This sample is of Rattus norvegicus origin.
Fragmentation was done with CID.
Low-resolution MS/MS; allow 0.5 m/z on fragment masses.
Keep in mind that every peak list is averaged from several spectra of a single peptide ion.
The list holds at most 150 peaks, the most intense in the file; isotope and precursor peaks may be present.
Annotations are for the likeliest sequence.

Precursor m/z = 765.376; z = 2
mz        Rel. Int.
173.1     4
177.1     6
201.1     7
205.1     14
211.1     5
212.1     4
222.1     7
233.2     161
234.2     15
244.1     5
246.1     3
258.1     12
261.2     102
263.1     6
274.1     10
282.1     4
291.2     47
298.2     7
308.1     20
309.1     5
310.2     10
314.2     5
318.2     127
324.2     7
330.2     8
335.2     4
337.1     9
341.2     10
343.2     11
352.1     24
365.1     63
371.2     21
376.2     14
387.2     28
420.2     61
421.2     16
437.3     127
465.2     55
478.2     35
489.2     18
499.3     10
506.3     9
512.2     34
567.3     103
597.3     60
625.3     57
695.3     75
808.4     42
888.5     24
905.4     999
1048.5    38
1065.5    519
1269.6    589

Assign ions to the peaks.
291.2 → y3
420.2 → y4
567.3 → y5
695.3 → y6
808.4 → y7
905.4 → y8
1065.5 → y9
1269.6 → y11
261.2 → b2
318.2 → b3
465.2 → b4
625.3 → b5
888.5 → y8-NH3
1048.5 → y9-NH3
233.2 → a2
437.3 → a4
597.3 → a5
421.2 → y4 iso1

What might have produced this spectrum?
LFGFC(cam)PLQFEGSK - very high

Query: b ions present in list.
b2, b3, b4 and b5.

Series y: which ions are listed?
y3, y4, y5, y6, y7, y8, y9 and y11.

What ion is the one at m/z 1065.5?
m/z 1065.5 = y9; the last 9 residues (CPLQFEGSK), charge 1+.